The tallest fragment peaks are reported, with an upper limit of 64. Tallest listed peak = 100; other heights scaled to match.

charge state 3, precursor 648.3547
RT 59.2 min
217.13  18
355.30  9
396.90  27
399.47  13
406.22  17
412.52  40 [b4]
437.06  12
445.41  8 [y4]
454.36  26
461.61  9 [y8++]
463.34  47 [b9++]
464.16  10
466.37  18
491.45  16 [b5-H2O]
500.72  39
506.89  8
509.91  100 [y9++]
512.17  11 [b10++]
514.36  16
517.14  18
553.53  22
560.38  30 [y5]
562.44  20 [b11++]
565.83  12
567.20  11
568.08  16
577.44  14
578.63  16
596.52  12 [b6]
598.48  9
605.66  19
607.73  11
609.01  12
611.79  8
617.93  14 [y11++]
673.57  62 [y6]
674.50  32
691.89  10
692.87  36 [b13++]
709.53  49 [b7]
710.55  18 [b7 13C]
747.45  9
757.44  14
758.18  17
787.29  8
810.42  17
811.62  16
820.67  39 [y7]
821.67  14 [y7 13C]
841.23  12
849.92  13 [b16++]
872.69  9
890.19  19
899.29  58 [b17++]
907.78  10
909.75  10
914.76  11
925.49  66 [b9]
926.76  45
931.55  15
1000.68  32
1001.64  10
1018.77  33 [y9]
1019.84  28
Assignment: SPKVPSITDPTFIDQAVK
Confidence: 99%
Modified residues: none
Cleavages seen: 11 of 17
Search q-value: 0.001
Neutral mass: 1942.042 Da
Order not fixed by the main ion series: S1-V4, P5-S6, T8-D9, Q15-A16

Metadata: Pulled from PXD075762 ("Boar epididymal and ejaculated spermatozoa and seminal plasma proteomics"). Taxonomy: Sus scrofa domesticus. Sample details: strain: Pietrain; material: epididymal spermatozoa; health: mature fertile; fraction: gel band 14; extract: SDS extraction, SDS-PAGE in-gel tryptic digest. Digestion: trypsin. The mass spectrometer used was LTQ Orbitrap Velos, with CID as the fragmentation method. Low-resolution MS/MS; allow 0.5 m/z on fragment masses.